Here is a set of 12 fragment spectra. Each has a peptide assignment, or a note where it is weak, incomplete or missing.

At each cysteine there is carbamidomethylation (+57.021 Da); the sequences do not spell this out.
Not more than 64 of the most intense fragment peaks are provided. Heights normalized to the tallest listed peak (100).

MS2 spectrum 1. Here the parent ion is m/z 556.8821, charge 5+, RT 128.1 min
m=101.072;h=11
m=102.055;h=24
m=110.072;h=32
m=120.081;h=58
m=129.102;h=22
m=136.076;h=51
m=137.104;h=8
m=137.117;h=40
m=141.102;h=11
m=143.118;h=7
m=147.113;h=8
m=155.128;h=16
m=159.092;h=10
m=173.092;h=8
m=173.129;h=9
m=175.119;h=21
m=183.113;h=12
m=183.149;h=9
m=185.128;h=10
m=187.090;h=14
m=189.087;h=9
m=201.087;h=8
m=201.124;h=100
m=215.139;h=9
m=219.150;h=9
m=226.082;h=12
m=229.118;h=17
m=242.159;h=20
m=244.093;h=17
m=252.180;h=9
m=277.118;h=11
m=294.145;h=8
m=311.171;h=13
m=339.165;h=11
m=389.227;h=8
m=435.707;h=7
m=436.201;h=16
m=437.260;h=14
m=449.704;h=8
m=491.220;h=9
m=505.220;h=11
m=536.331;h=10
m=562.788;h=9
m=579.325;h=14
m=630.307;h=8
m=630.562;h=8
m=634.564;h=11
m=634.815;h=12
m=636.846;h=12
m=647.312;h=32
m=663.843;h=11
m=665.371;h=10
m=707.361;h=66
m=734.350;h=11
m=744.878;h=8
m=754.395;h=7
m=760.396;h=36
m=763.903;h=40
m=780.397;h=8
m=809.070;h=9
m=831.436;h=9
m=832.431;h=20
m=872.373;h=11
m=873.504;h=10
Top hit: DLQSSDRLSN[Deamidated]HISSLFREDQIYR, 0.50; else DLQSSDRLSNHISSLFREDQIYR via the M+1 peak, 0.20; else DLQ[Deamidated]SSDRLSNHISSLFREDQIYR, 0.15
Ions assigned under the best match:
m/z 101.072: immonium Q
m/z 102.055: immonium E
m/z 110.072: immonium H
m/z 120.081: immonium F
m/z 136.076: immonium Y
m/z 175.119: y1
m/z 201.124: a2
m/z 229.118: b2
m/z 244.093: DQ internal
m/z 339.165: b3-H2O
m/z 579.325: y4
m/z 663.843: y10++
m/z 707.361: y11++
m/z 763.903: y12++
m/z 832.431: y13++

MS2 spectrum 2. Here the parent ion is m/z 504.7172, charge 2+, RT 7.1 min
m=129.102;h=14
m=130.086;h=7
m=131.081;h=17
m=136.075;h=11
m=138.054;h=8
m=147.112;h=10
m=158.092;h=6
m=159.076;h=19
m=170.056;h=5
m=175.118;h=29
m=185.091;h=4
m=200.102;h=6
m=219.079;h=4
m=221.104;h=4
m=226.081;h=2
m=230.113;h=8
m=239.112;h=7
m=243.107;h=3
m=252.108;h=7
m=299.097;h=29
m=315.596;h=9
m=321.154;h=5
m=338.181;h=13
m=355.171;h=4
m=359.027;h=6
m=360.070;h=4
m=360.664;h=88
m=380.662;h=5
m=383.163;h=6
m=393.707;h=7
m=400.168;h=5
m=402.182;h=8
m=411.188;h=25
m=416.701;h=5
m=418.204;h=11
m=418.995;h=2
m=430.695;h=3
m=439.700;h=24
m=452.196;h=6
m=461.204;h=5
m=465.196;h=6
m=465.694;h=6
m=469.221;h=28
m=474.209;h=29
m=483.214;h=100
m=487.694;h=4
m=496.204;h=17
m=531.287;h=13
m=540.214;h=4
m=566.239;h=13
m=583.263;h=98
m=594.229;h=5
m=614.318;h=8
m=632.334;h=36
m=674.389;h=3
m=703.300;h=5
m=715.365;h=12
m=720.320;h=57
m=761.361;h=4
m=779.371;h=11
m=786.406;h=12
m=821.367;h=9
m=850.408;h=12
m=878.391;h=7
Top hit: [Carbamyl]-SGTHNMYR, 0.99
Mods: carbamylation on the N-terminus
Mass error: -4.4 ppm
Bonds covered: 7 of 7
Residues the ladder does not order: none
Ions assigned:
m/z 131.081: GT-CO internal
m/z 136.075: immonium Y
m/z 158.092: y1-NH3
m/z 159.076: GT internal
m/z 170.056: b2-H2O
m/z 175.118: y1
m/z 221.104: TH-H2O internal
m/z 239.112: TH internal
m/z 252.108: HN internal
m/z 321.154: y2-NH3
m/z 338.181: y2
m/z 360.664: y5++
m/z 402.182: y6-H2O++
m/z 411.188: y6++
m/z 430.695: y7-H2O++
m/z 439.700: y7++
m/z 452.196: y3-NH3
m/z 469.221: y3
m/z 496.204: p-NH3++
m/z 540.214: b5
m/z 566.239: y4-NH3
m/z 583.263: y4
m/z 703.300: y5-NH3
m/z 720.320: y5
m/z 821.367: y6
m/z 878.391: y7

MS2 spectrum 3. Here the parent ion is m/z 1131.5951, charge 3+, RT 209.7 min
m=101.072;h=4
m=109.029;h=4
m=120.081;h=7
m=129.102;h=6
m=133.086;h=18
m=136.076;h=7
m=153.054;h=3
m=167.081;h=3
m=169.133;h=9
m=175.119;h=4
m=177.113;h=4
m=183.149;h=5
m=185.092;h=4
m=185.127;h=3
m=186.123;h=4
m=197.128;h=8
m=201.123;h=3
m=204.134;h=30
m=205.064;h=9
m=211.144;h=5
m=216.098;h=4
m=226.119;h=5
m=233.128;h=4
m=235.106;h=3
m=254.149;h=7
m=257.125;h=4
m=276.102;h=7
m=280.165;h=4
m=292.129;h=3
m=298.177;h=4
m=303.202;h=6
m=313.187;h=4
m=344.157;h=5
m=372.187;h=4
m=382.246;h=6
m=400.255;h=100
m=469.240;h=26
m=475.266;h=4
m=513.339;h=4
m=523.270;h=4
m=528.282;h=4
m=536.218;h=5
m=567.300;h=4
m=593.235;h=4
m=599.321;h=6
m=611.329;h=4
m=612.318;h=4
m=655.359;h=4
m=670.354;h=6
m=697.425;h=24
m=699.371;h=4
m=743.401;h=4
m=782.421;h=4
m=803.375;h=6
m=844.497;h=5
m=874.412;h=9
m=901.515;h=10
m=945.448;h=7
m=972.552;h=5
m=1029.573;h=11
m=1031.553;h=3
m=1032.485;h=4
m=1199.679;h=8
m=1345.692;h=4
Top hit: GM[Oxidation]APYGPLAASSLLSQQYAASLGLGAGFPSIPVGK, 0.99
Mods: oxidation on M2
Mass error: +4.4 ppm
Bonds covered: 19 of 34
Residues the ladder does not order: G1-M2, P4-Y5, P7-L8, S12-L14, S15-L22, G23-L24, P29-S30, G34-K35
Ions assigned:
m/z 101.072: immonium Q
m/z 120.081: immonium F
m/z 129.102: y1-H2O
m/z 136.076: immonium Y
m/z 167.081: PS-H2O internal
m/z 169.133: PV-CO internal
m/z 183.149: PL-CO internal
m/z 185.092: PS internal
m/z 185.127: LA internal
m/z 186.123: y2-H2O
m/z 197.128: PV internal
m/z 201.123: SL internal
m/z 204.134: y2
m/z 205.064: b2
m/z 211.144: PL internal
m/z 216.098: SQ internal
m/z 235.106: YA internal
m/z 254.149: PVG internal
m/z 257.125: QQ internal
m/z 276.102: b3
m/z 280.165: PSI-H2O internal
m/z 292.129: QY internal
m/z 298.177: PSI internal
m/z 303.202: y3
m/z 344.157: SQQ internal
m/z 382.246: y4-H2O
m/z 400.255: y4
m/z 513.339: y5
m/z 528.282: PYGPL internal
m/z 536.218: b5
m/z 593.235: b6
m/z 599.321: PYGPLA internal
m/z 697.425: y7
m/z 803.375: b8
m/z 844.497: y8
m/z 874.412: b9
m/z 901.515: y9
m/z 945.448: b10
m/z 972.552: y10
m/z 1029.573: y11
m/z 1032.485: b11
m/z 1199.679: y13
m/z 1345.692: b14

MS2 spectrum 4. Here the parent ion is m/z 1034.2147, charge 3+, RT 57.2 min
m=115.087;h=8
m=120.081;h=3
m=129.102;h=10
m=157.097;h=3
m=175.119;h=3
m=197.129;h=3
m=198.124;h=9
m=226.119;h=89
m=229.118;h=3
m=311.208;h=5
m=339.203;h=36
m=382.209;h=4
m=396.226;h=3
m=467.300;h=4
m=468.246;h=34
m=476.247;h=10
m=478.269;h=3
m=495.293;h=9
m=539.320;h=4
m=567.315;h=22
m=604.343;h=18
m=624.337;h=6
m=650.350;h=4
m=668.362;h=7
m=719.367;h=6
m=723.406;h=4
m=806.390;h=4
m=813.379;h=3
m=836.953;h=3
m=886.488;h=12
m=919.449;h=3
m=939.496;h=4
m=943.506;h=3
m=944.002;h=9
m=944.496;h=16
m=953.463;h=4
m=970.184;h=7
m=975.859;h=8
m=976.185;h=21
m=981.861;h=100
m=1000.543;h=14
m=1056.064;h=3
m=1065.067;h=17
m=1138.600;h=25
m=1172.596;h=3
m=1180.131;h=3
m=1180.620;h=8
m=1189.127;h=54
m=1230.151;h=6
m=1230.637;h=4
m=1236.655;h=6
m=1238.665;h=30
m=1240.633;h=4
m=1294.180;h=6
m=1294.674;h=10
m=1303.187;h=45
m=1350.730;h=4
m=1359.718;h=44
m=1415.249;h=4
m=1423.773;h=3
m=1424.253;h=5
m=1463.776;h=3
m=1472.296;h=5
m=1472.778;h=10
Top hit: GVPQIEVTFEIDVNGILRVTAEDKGTGNK via the M+1 peak, 0.90
Mods: none
Bonds covered: 15 of 28
Residues the ladder does not order: G1-V2, P3-Q4, N14-T20, A21-E22, G25-K29
Ions assigned:
m/z 120.081: immonium F
m/z 129.102: a2
m/z 157.097: b2
m/z 197.129: VP internal
m/z 198.124: PQ-CO internal
m/z 226.119: PQ internal
m/z 229.118: EV internal
m/z 339.203: PQI internal
m/z 382.209: b4
m/z 467.300: a5
m/z 468.246: PQIE internal
m/z 476.247: y5
m/z 478.269: b5-NH3
m/z 495.293: b5
m/z 567.315: PQIEV internal
m/z 604.343: y6
m/z 624.337: b6
m/z 668.362: PQIEVT internal
m/z 719.367: y7
m/z 723.406: b7
m/z 836.953: y16++
m/z 886.488: y17++
m/z 919.449: y9
m/z 944.002: y18++
m/z 944.496: y18++ isotope
m/z 1000.543: y19++
m/z 1056.064: y20-H2O++
m/z 1065.067: y20++
m/z 1138.600: y21++
m/z 1180.131: y22-H2O++
m/z 1180.620: y22-NH3++
m/z 1189.127: y22++
m/z 1230.151: y23-NH3++
m/z 1238.665: y23++
m/z 1294.180: y24-H2O++
m/z 1294.674: y24-NH3++
m/z 1303.187: y24++
m/z 1350.730: y25-H2O++
m/z 1359.718: y25++
m/z 1415.249: y26-NH3++
m/z 1463.776: y27-NH3++

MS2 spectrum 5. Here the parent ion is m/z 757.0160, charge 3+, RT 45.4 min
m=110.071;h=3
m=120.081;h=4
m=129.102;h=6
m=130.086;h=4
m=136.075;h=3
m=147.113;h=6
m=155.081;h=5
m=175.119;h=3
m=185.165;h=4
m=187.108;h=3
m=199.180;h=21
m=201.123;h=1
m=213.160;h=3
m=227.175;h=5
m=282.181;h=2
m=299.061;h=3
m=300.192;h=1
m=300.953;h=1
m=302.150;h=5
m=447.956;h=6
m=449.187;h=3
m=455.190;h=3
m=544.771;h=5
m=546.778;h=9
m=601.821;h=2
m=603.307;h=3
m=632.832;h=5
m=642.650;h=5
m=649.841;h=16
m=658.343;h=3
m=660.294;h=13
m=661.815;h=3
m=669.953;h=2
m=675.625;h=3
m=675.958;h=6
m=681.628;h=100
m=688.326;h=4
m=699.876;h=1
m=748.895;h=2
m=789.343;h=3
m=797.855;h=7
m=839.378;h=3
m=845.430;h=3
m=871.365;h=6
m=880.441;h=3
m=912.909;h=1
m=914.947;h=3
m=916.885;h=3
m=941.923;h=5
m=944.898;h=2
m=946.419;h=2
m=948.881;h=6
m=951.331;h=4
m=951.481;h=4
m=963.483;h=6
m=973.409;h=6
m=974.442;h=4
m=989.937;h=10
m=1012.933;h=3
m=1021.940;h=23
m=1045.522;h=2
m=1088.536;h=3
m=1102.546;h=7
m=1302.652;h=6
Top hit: IIPGFMCQ[Deamidated]GGDFTRPNGTGDK, 0.85
Mods: deamidation on Q8
Mass error: -1.8 ppm
Bonds covered: 7 of 20
Residues the ladder does not order: M6-D11, F12-R14, P15-D20
Ions assigned:
m/z 120.081: immonium F
m/z 129.102: y1-H2O
m/z 130.086: y1-NH3
m/z 147.113: y1
m/z 199.180: a2
m/z 227.175: b2
m/z 302.150: PGF internal
m/z 546.778: y10++
m/z 681.628: y19+++
m/z 688.326: y7
m/z 871.365: y16++
m/z 944.898: y17++
m/z 973.409: y18++
m/z 1012.933: y19-H2O++
m/z 1021.940: y19++

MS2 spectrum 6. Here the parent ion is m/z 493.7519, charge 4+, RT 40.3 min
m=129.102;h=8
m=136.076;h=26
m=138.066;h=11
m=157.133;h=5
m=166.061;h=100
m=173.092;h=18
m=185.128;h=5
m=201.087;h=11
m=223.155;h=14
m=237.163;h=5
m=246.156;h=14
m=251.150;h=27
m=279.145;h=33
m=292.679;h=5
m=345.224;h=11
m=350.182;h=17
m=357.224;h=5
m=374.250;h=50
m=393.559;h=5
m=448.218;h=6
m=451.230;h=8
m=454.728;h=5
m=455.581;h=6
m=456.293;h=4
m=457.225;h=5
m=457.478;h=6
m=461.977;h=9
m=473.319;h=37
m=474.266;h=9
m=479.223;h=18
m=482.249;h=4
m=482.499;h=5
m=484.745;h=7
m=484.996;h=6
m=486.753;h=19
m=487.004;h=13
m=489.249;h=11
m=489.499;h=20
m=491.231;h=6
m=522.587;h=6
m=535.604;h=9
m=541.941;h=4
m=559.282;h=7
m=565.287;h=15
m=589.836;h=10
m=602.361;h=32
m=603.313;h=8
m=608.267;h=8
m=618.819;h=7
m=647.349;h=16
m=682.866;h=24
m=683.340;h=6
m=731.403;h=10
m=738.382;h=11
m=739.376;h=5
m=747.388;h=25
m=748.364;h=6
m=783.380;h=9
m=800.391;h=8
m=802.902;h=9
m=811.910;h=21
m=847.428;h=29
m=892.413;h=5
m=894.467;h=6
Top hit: [Acetyl]-HIAEDADRKYEEVARK, 0.98
Mods: acetylation on the N-terminus
Mass error: -1.3 ppm
Bonds covered: 8 of 15
Residues the ladder does not order: H1-D5, R8-K9, A14-K16
Ions assigned:
m/z 129.102: y1-H2O
m/z 136.076: immonium Y
m/z 237.163: y4++
m/z 292.679: y5-H2O++
m/z 357.224: y3-NH3
m/z 374.250: y3
m/z 393.559: y9+++
m/z 455.581: y11+++
m/z 456.293: y4-NH3
m/z 473.319: y4
m/z 489.249: p-H2O++++
m/z 489.499: p-NH3++++
m/z 589.836: y9++
m/z 602.361: y5
m/z 608.267: b5
m/z 647.349: y10++
m/z 682.866: y11++
m/z 731.403: y6
m/z 894.467: y7

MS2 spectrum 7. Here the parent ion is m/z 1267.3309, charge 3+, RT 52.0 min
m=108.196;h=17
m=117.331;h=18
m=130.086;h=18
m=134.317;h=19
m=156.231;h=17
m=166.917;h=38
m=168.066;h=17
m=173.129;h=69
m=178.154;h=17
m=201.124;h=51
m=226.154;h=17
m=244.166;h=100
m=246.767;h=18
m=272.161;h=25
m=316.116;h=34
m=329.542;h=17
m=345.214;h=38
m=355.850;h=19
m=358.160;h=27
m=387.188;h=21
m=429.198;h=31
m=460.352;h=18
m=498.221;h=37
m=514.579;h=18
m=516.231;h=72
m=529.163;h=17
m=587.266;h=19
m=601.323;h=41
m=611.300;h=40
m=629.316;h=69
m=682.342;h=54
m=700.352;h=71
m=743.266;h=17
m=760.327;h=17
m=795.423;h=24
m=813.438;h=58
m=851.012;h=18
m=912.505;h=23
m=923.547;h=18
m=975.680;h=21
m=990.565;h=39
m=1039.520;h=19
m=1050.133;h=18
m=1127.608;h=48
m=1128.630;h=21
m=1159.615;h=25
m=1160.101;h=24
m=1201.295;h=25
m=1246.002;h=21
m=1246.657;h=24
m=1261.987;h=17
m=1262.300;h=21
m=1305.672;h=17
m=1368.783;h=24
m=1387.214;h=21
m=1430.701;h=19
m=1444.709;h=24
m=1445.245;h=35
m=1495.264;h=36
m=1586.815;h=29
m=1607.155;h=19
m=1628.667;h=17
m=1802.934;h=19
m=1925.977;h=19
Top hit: SLADELALVDVLEDKLKGEM[Oxidation]MDLQHGSLFLQTPK, 0.45; else SLADELALVDVLEDKLKGEMM[Oxidation]DLQHGSLFLQTPK, 0.45
Positional isomers that this scan does not fully resolve.
Ions assigned under the best match:
m/z 130.086: y1-NH3
m/z 173.129: a2
m/z 201.124: b2
m/z 226.154: y2-H2O
m/z 244.166: y2
m/z 272.161: b3
m/z 316.116: ADE internal
m/z 345.214: y3
m/z 358.160: DEL internal
m/z 387.188: b4
m/z 429.198: LADE internal
m/z 498.221: b5-H2O
m/z 516.231: b5
m/z 601.323: a6
m/z 611.300: b6-H2O
m/z 629.316: b6
m/z 682.342: b7-H2O
m/z 700.352: b7
m/z 795.423: b8-H2O
m/z 813.438: b8
m/z 912.505: b9
m/z 990.565: y9
m/z 1387.214: y24++

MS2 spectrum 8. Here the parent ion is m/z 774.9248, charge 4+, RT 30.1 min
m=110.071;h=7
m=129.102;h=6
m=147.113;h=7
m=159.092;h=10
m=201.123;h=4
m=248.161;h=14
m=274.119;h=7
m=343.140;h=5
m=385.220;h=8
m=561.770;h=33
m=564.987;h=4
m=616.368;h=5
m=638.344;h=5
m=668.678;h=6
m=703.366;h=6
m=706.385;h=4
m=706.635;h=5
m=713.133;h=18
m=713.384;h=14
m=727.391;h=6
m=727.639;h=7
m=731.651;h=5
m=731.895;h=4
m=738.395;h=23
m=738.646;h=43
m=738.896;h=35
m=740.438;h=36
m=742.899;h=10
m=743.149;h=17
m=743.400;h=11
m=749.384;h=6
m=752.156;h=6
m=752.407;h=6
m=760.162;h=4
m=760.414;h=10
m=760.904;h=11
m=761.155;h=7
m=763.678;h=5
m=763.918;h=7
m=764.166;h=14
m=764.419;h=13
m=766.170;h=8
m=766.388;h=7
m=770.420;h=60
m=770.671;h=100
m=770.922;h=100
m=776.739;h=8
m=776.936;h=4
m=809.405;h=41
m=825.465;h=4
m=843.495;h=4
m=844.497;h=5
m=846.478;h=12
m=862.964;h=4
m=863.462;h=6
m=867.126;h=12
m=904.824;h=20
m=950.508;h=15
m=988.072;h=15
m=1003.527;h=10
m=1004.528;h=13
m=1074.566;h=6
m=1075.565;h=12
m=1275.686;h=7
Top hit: FGRFDREVDIGIPDATGRLEILQIHTK, 0.90
Mods: none
Mass error: +6.0 ppm
Bonds covered: 8 of 26
Residues the ladder does not order: F1-D5, R6-D9, I10-I12, P13-D14, A15-Q23
Ions assigned:
m/z 110.071: immonium H
m/z 129.102: y1-H2O
m/z 147.113: y1
m/z 248.161: y2
m/z 385.220: y3
m/z 561.770: b9++
m/z 703.366: b12++
m/z 740.438: y13++
m/z 770.420: p-H2O++++
m/z 770.671: p-NH3++++
m/z 770.922: p-NH3++++ isotope
m/z 809.405: b14++
m/z 825.465: y22+++
m/z 846.478: y15++
m/z 867.126: b23+++
m/z 904.824: b24+++
m/z 950.508: b25+++
m/z 988.072: y18++

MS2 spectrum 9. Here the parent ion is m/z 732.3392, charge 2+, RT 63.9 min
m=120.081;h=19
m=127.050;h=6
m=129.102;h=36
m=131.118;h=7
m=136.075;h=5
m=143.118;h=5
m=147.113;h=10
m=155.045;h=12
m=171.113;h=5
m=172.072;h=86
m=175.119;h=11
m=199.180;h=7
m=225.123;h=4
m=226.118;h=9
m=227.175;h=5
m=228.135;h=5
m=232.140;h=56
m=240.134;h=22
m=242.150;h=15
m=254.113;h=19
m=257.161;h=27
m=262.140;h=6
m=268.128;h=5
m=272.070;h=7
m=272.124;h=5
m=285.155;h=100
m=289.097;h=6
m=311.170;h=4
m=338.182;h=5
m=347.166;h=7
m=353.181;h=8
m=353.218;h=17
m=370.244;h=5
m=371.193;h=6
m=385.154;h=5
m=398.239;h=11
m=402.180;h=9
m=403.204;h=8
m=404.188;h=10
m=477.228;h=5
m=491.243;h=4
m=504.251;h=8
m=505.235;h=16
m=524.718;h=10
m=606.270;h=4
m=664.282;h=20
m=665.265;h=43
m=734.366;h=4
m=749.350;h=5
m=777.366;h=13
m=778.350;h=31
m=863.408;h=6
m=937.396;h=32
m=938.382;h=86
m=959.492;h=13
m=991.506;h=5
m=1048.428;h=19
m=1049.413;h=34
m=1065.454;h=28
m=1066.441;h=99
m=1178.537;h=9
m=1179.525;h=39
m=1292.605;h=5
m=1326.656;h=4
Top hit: GNLLQCICTGN[Deamidated]GR, 0.99
Mods: deamidation on N11
Mass error: -1.3 ppm
Bonds covered: 11 of 12
Residues the ladder does not order: G1-N2
Ions assigned:
m/z 155.045: b2-NH3
m/z 172.072: b2
m/z 175.119: y1
m/z 199.180: LL-CO internal
m/z 227.175: LL internal
m/z 228.135: NL internal
m/z 232.140: y2
m/z 242.150: LQ internal
m/z 257.161: a3
m/z 268.128: b3-NH3
m/z 285.155: b3
m/z 289.097: QC internal
m/z 347.166: y3
m/z 370.244: a4
m/z 398.239: b4
m/z 402.180: LQC internal
m/z 404.188: y4
m/z 505.235: y5
m/z 524.718: y9-H2O++
m/z 665.265: y6
m/z 778.350: y7
m/z 938.382: y8
m/z 1048.428: y9-H2O
m/z 1049.413: y9-NH3
m/z 1066.441: y9
m/z 1179.525: y10
m/z 1292.605: y11

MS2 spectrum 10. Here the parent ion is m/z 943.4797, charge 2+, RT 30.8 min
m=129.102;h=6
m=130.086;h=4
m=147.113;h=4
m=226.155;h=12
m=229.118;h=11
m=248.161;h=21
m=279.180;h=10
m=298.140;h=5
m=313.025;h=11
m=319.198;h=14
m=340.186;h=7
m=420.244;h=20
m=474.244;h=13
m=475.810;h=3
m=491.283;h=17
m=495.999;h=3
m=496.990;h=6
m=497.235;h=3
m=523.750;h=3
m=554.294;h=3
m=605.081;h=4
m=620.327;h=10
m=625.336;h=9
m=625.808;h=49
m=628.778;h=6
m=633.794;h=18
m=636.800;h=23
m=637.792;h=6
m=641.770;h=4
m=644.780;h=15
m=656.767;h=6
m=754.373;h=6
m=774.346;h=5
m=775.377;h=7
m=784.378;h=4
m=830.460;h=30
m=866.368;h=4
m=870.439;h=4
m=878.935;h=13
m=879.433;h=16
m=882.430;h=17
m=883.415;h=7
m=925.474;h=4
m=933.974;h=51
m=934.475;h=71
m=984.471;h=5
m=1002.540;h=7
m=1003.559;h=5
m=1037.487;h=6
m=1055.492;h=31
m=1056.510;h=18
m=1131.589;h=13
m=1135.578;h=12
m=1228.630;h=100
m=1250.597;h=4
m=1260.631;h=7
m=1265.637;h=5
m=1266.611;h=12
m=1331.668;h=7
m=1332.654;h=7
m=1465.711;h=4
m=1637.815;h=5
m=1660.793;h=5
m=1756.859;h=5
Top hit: KPAEQAEETAPIEATATK via the M+1 peak, 0.90
Mods: none
Bonds covered: 14 of 17
Residues the ladder does not order: A3-Q5, P11-I12
Ions assigned:
m/z 129.102: y1-H2O
m/z 130.086: y1-NH3
m/z 147.113: y1
m/z 226.155: b2
m/z 248.161: y2
m/z 279.180: b3-H2O
m/z 298.140: PAE internal
m/z 319.198: y3
m/z 340.186: PIE internal
m/z 420.244: y4
m/z 491.283: y5
m/z 497.235: PAEQA internal
m/z 554.294: b5
m/z 620.327: y6
m/z 625.336: b6
m/z 754.373: b7
m/z 775.377: b15-NH3++
m/z 830.460: y8
m/z 878.935: y17++
m/z 879.433: y17++ isotope
m/z 883.415: b8
m/z 933.974: p-H2O++
m/z 934.475: p-NH3++
m/z 984.471: b9
m/z 1002.540: y10
m/z 1037.487: b10-H2O
m/z 1055.492: b10
m/z 1131.589: y11
m/z 1260.631: y12
m/z 1265.637: b12
m/z 1331.668: y13
m/z 1465.711: b14
m/z 1637.815: b16
m/z 1756.859: y17

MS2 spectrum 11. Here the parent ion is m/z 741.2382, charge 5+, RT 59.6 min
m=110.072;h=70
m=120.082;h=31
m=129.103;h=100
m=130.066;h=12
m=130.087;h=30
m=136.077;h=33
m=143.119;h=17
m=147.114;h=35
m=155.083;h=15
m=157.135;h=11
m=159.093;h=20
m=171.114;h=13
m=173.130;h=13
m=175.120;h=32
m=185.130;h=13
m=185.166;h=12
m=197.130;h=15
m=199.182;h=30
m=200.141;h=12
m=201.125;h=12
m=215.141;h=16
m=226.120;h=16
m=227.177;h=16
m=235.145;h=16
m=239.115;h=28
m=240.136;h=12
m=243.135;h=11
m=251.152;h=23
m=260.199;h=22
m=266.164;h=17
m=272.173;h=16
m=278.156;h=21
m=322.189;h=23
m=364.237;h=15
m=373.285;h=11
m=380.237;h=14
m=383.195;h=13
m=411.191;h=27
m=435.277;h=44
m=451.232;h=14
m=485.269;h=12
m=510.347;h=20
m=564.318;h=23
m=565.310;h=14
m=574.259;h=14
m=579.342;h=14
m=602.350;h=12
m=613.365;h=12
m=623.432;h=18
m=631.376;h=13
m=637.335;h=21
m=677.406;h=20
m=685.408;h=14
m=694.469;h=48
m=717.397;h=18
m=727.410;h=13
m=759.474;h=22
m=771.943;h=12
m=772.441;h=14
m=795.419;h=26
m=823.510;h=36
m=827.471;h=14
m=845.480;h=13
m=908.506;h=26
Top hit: LLTHHKDHFTKLAVEAVLRLKGSGNLEAIHIIK, 0.90
Mods: none
Mass error: +7.8 ppm
Bonds covered: 13 of 32
Residues the ladder does not order: T3-H5, K6-D7, H8-F9, T10-A13, V14-L18, R19-L26
Ions assigned:
m/z 110.072: immonium H
m/z 120.082: immonium F
m/z 129.103: y1-H2O
m/z 130.087: y1-NH3
m/z 147.114: y1
m/z 199.182: a2
m/z 227.177: b2
m/z 260.199: y2
m/z 322.189: AIH internal
m/z 364.237: IHI internal
m/z 373.285: y3
m/z 435.277: AIHI internal
m/z 451.232: EAIH internal
m/z 510.347: y4
m/z 565.310: b9++
m/z 602.350: b5
m/z 623.432: y5
m/z 685.408: b18+++
m/z 694.469: y6
m/z 727.410: b12-H2O++
m/z 771.943: b13++
m/z 772.441: b13++ isotope
m/z 823.510: y7
m/z 827.471: b7-H2O
m/z 845.480: b7

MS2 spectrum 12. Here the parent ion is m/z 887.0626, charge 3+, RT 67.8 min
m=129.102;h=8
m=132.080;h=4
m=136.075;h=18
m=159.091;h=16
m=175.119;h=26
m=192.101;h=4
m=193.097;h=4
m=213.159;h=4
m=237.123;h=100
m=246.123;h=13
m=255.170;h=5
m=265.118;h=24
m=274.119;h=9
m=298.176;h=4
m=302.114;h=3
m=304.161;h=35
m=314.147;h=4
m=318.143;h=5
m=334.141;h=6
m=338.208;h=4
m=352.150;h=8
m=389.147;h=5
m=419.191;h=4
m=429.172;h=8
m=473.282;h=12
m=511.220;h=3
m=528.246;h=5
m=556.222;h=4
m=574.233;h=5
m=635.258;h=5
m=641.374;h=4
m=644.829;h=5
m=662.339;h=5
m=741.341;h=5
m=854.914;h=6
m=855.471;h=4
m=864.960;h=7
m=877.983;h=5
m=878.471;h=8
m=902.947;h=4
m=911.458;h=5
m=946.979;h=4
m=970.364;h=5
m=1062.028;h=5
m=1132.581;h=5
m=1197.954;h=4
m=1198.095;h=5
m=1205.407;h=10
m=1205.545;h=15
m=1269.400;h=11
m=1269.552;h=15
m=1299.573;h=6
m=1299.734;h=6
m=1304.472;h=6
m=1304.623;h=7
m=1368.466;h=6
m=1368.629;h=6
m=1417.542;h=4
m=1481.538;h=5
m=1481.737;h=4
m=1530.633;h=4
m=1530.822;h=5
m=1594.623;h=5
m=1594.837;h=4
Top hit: TYSWDNAQVILVGNKCDM[Oxidation]EDER, 0.45; else TYSWDNAQVLLVGNKCDM[Oxidation]EDER, 0.45
I/L variants: identical fragment masses.
Ions assigned under the best match:
m/z 136.075: immonium Y
m/z 159.091: immonium W
m/z 175.119: y1
m/z 213.159: VI internal
m/z 237.123: a2
m/z 246.123: SW-CO internal
m/z 265.118: b2
m/z 274.119: SW internal
m/z 302.114: WD internal
m/z 304.161: y2
m/z 314.147: NAQ internal
m/z 334.141: b3-H2O
m/z 352.150: b3
m/z 389.147: SWD internal
m/z 419.191: y3
m/z 429.172: DNAQ internal

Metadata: Species: Homo sapiens. The peptides come from proteins digested with trypsin. Fragmentation mode: HCD.